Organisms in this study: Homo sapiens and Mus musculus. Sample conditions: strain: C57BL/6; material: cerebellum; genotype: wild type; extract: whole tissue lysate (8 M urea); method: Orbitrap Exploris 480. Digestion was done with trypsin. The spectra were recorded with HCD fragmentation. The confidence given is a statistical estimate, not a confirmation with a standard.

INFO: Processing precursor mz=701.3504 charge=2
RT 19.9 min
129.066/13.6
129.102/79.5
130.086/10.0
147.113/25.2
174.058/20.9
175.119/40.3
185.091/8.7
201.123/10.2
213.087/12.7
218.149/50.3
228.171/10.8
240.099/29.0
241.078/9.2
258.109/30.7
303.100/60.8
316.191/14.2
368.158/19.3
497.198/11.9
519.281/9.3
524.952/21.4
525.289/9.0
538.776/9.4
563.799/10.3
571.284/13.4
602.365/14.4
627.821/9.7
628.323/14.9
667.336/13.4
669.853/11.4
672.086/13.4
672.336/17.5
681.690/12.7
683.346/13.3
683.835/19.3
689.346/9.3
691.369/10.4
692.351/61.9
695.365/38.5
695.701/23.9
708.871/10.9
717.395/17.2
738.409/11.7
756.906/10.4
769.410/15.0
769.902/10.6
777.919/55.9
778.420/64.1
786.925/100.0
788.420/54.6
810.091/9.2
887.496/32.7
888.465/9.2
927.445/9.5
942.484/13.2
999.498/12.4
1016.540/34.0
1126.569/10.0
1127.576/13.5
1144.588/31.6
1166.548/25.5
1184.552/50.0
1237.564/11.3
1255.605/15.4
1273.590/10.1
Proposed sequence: EQQEVADRLDAK
ID confidence: secure, 99%
Modifications: none | Mass error: -2.4 ppm | Bonds covered: 8 of 11 | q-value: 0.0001 | Source protein: Serine hydrolase RBBP9 (Rbbp9, O88851) | Protein's organism: Mus musculus | Neutral mass: 1400.686 Da | Residues the ladder does not order: E1-Q2, R8-D10
Ion assignments:
129.066/13.6 "unknown"
129.102/79.5 "y1-18"
130.086/10.0 "y1-17"
147.113/25.2 "y1"
174.058/20.9 "unknown"
175.119/40.3 "unknown"
185.091/8.7 "unknown"
201.123/10.2 "y2-17"
213.087/12.7 "unknown"
218.149/50.3 "y2"
228.171/10.8 "unknown"
240.099/29.0 "b2-18"
241.078/9.2 "b2-17"
258.109/30.7 "b2"
303.100/60.8 "unknown"
316.191/14.2 "unknown"
368.158/19.3 "b3-18"
497.198/11.9 "b4-18"
519.281/9.3 "unknown"
524.952/21.4 "unknown"
525.289/9.0 "unknown"
538.776/9.4 "unknown"
563.799/10.3 "y10-18^2+"
571.284/13.4 "unknown"
602.365/14.4 "y5"
627.821/9.7 "y11-18^2+"
628.323/14.9 "y11-17^2+"
667.336/13.4 "unknown"
669.853/11.4 "unknown"
672.086/13.4 "unknown"
672.336/17.5 "unknown"
681.690/12.7 "unknown"
683.346/13.3 "unknown"
683.835/19.3 "unknown"
689.346/9.3 "unknown"
691.369/10.4 "unknown"
692.351/61.9 "parent-18^2+"
695.365/38.5 "unknown"
695.701/23.9 "unknown"
708.871/10.9 "unknown"
717.395/17.2 "y6"
738.409/11.7 "unknown"
756.906/10.4 "unknown"
769.410/15.0 "unknown"
769.902/10.6 "unknown"
777.919/55.9 "unknown"
778.420/64.1 "unknown"
786.925/100.0 "unknown"
788.420/54.6 "y7"
810.091/9.2 "unknown"
887.496/32.7 "y8"
888.465/9.2 "unknown"
927.445/9.5 "unknown"
942.484/13.2 "unknown"
999.498/12.4 "y9-17"
1016.540/34.0 "y9"
1126.569/10.0 "y10-18"
1127.576/13.5 "y10-17"
1144.588/31.6 "y10"
1166.548/25.5 "b10-18"
1184.552/50.0 "b10"
1237.564/11.3 "b11-18"
1255.605/15.4 "b11"
1273.590/10.1 "unknown"